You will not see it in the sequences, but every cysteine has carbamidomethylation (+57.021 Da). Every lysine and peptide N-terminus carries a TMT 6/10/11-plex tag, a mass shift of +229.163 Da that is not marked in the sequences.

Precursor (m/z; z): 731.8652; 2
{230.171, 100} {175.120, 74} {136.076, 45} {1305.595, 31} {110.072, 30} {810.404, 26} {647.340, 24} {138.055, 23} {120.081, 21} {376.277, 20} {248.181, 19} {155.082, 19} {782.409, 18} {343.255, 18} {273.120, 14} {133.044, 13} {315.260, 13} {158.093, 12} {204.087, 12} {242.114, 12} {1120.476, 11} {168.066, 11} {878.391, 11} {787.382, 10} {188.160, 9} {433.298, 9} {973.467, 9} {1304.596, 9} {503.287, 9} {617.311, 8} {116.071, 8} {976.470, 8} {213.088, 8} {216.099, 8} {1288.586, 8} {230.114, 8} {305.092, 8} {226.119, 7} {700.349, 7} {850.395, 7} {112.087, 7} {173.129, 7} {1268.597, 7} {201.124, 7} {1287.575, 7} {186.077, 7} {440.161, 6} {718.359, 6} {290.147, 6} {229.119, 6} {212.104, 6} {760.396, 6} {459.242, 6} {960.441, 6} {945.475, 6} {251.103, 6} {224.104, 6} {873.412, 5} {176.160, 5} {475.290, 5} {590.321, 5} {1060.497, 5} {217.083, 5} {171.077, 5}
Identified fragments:
  175.120 y(1)+ +R
  290.147 y(2)+ +N[Deamidated]
  873.412 y(7)+
  960.441 y(8)+ +S
  1120.476 y(9)+ +C
  343.255 b(1)+ +L
  503.287 b(2)+ +C
  590.321 b(3)+ +S
  647.340 b(4)+ +G
  810.404 b(5)+ +Y
  973.467 b(6)+ +Y
  1060.497 b(7)+ +S
  158.093 y(1)-NH3+
  273.120 y(2)-NH3+
  315.260 a(1)+
  475.290 a(2)+
  782.409 a(5)+
  945.475 a(6)+
  305.092 int CSG
  112.087 R-NH3 immonium
  133.044 C(cam) immonium
  136.076 Y immonium
  230.171 tag ion
Likeliest peptide: LCSGYYSLN[Deamidated]R
Probability: 0.99
PTMs: deamidation on N9
Calculated mass: 1461.7125 Da
Precursor error: +2.3 ppm
Matched intensity: 51%
From protein: Protein shisa-like-2B (Shisal2b, Q9D1Y9)
Precursor neutral mass: 1461.716 Da
Residues whose order the peaks leave open: none

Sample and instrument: Organism of origin: Mus musculus. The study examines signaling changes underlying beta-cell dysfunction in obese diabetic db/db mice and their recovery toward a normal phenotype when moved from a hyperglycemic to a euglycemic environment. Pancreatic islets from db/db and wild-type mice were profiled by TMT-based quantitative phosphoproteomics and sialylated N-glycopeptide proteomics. The sample: strain: C57BL/6J; material: pancreatic islets.